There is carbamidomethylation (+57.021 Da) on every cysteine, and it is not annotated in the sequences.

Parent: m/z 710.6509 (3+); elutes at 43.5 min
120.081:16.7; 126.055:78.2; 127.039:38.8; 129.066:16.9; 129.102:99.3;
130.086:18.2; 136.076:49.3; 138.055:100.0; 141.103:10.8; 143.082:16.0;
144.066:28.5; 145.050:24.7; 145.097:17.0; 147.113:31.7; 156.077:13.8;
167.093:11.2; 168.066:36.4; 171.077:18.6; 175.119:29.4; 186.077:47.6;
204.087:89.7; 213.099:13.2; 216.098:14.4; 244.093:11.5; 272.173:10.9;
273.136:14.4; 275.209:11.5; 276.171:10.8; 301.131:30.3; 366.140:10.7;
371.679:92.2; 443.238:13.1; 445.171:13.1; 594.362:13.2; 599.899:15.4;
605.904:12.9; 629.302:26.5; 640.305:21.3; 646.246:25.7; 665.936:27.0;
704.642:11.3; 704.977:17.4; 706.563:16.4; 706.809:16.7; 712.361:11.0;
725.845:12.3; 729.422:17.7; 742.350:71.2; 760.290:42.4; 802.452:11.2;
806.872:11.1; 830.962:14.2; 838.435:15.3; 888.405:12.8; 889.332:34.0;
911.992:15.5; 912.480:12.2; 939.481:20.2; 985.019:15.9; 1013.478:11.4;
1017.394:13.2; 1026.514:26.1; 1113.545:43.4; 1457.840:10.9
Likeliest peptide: HYETDNEQSSTEDTAFKK
Confidence in the match: 99%
Other possibilities: none found
Modifications: none | Mass error: +5.8 ppm | Bond coverage: 11 of 17 | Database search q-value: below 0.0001 | Protein match: 26S proteasome non-ATPase regulatory subunit 2 (A0A8R1WNQ0) | Organism: Bombyx mori
Peaks accounted for:
120.081:16.7 imm F; 126.055:78.2 unknown; 127.039:38.8 unknown; 129.066:16.9 unknown; 129.102:99.3 y1-H2O+;
130.086:18.2 y1-NH3+; 136.076:49.3 imm Y; 138.055:100.0 unknown; 141.103:10.8 unknown; 143.082:16.0 unknown;
144.066:28.5 unknown; 145.050:24.7 unknown; 145.097:17.0 unknown; 147.113:31.7 y1+; 156.077:13.8 unknown;
167.093:11.2 unknown; 168.066:36.4 unknown; 171.077:18.6 unknown; 175.119:29.4 unknown; 186.077:47.6 unknown;
204.087:89.7 unknown; 213.099:13.2 unknown; 216.098:14.4 unknown; 244.093:11.5 unknown; 272.173:10.9 unknown;
273.136:14.4 a2+; 275.209:11.5 y2+; 276.171:10.8 unknown; 301.131:30.3 b2+; 366.140:10.7 unknown;
371.679:92.2 unknown; 443.238:13.1 unknown; 445.171:13.1 b7++; 594.362:13.2 y5+; 599.899:15.4 unknown;
605.904:12.9 unknown; 629.302:26.5 unknown; 640.305:21.3 unknown; 646.246:25.7 b5+; 665.936:27.0 unknown;
704.642:11.3 precursor-H2O+++; 704.977:17.4 precursor-NH3+++; 706.563:16.4 unknown; 706.809:16.7 unknown; 712.361:11.0 unknown;
725.845:12.3 unknown; 729.422:17.7 unknown; 742.350:71.2 unknown; 760.290:42.4 b6+; 802.452:11.2 unknown;
806.872:11.1 unknown; 830.962:14.2 unknown; 838.435:15.3 y7+; 888.405:12.8 unknown; 889.332:34.0 b7+;
911.992:15.5 unknown; 912.480:12.2 unknown; 939.481:20.2 y8+; 985.019:15.9 unknown; 1013.478:11.4 unknown;
1017.394:13.2 b8+; 1026.514:26.1 y9+; 1113.545:43.4 y10+; 1457.840:10.9 unknown

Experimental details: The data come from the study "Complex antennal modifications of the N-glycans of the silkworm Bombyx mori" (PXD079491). The sample originates from Bombyx mori. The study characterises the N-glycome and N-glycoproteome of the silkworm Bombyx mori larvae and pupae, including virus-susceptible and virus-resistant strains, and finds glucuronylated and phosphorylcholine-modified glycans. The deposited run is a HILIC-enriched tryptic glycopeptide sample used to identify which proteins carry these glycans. The sample was digested using trypsin. The mass spectrometer used was Q Exactive HF, with HCD as the fragmentation method.